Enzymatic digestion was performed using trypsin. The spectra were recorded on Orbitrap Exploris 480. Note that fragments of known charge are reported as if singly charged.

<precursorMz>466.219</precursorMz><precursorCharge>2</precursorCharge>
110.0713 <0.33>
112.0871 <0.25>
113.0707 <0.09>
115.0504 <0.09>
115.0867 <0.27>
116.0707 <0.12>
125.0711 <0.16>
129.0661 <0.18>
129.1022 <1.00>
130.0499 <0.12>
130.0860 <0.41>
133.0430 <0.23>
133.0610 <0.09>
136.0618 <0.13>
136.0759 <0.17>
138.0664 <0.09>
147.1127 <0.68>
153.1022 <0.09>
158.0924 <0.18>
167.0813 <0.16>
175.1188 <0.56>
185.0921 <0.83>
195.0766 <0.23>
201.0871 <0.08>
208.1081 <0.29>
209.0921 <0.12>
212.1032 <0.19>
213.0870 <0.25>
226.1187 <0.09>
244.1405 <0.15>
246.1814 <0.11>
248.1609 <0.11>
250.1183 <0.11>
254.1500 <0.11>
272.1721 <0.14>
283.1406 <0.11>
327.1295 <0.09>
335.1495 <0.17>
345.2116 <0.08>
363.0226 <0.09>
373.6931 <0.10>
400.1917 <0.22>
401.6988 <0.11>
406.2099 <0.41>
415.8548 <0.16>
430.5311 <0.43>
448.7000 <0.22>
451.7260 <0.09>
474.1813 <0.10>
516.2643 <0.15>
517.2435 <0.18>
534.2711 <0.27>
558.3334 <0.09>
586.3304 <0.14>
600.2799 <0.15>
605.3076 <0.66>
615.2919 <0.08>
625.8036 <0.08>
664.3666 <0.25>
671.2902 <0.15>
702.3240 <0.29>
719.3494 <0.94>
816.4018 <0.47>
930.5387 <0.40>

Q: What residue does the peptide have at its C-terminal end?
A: Lysine (K)

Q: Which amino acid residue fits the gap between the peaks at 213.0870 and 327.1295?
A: The gap is 114.0425, which matches asparagine (N), residue mass 114.0429.

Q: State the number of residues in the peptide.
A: Residues: 8.

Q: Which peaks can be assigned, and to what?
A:
147.11 y_1 +K
246.18 y_2 +V
406.21 y_3 +C[Carbamidomethyl]
534.27 y_4 +Q
605.31 y_5 +A
719.35 y_6 +N
816.40 y_7 +P
213.09 b_2 +DP
327.13 b_3 +N
129.10 y_1-H2O
130.09 y_1-NH3
517.24 y_4-NH3
702.32 y_6-NH3
400.19 y_7-NH3++
195.08 b_2-H2O
185.09 a_2
212.10 int(PN)
283.14 int(PNA)
133.04 immonium C(cam)

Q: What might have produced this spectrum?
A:
1) DPNAQC[Carbamidomethyl]VK, probability 0.99

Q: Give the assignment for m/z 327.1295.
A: mz=327.1295; ion=b_3; description=the first 3 residues (DPN), charge 1+

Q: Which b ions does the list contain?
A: b2 and b3.

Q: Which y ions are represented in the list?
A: y1, y2, y3, y4, y5, y6 and y7.

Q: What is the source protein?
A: Keratin, type II cuticular Hb3 (KRT83, P78385), residues 101 to 108 (not unique: other genes encoding it, 3).